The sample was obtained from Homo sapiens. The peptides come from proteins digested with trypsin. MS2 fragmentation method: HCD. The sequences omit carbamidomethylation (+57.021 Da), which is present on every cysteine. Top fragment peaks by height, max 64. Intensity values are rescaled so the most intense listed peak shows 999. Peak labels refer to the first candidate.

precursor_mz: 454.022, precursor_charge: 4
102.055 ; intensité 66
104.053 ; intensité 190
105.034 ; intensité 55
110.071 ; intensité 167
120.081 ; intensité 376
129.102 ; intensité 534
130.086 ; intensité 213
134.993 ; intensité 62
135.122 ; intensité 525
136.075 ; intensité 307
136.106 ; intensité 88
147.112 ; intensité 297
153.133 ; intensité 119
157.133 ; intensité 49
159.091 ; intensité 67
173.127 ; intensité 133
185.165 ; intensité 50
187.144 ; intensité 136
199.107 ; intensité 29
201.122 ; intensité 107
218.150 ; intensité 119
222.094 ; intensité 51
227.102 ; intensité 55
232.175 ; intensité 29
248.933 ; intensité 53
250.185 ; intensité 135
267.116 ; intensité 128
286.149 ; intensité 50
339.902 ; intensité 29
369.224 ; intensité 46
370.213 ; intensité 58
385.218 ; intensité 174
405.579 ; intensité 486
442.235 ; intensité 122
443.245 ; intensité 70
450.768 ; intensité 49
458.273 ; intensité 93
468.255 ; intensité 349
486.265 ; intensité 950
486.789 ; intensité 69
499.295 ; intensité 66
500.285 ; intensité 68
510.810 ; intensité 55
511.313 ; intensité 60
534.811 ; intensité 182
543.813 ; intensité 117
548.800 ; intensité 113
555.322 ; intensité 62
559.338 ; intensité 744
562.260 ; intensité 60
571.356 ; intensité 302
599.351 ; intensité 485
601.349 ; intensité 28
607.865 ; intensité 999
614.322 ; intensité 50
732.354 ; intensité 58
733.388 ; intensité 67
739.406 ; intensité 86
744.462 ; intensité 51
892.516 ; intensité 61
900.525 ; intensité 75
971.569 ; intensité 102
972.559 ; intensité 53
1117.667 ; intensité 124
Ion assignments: [(147.112, "y1 +K"), (218.150, "y2 +A"), (892.516, "y7"), (510.810, "y8^2+ +K"), (1117.667, "y9 +P"), (559.338, "y9^2+"), (607.865, "y10^2+ +P"), (405.579, "y10^3+"), (286.149, "b2 +RE"), (385.218, "b3 +V"), (486.265, "b4 +T"), (599.351, "b5 +I"), (129.102, "y1-H2O"), (130.086, "y1-NH3"), (201.122, "y2-NH3"), (468.255, "b4-H2O"), (458.273, "a4"), (571.356, "a5"), (102.055, "immonium E"), (136.075, "immonium Y"), (511.313, "y8^2+ M+1")]
First choice: REVTIPPKYRELLAK (almost certain)
Modified residues: none
Molecular formula: C83H141N23O22
Monoisotopic mass: 1812.0622 Da
Backbone bonds with an ion: 9 of 14
From protein: Calpastatin (CAST, P20810)
Stretches of unproven order: R1-E2, Y9-L13